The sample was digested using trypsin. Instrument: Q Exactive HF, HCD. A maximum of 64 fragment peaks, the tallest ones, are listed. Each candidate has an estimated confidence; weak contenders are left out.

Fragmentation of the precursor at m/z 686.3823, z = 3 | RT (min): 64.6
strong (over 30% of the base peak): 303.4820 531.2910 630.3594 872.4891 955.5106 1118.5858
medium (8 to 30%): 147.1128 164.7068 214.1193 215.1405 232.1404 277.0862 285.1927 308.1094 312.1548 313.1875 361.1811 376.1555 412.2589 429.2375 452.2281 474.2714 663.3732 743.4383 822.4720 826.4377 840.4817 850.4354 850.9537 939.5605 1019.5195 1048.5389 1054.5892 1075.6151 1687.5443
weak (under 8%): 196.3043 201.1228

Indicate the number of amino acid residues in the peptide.
It contains 20 residues.

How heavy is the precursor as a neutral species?
The neutral mass is 2056.125 Da, from (m/z − 1.00728) × 3.

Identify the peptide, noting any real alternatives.
VGGVVVESLVVM[Oxidation]ELVGLEGR [near certain]

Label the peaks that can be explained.
m/z 201.1228: int. SL
m/z 214.1193: b3
m/z 232.1404: y2
m/z 277.0862: int. M[Oxidation]E
m/z 285.1927: a4
m/z 313.1875: b4
m/z 361.1811: y3
m/z 376.1555: int. VM[Oxidation]E
m/z 412.2589: b5
m/z 429.2375: int. VESL
m/z 474.2714: y4
m/z 531.2910: y5
m/z 630.3594: y6
m/z 743.4383: y7
m/z 822.4720: b9-H2O
m/z 840.4817: b9
m/z 872.4891: y8
m/z 939.5605: b10
m/z 1019.5195: y9
m/z 1054.5892: y10-CH4SO
m/z 1118.5858: y10

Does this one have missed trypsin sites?
No, none.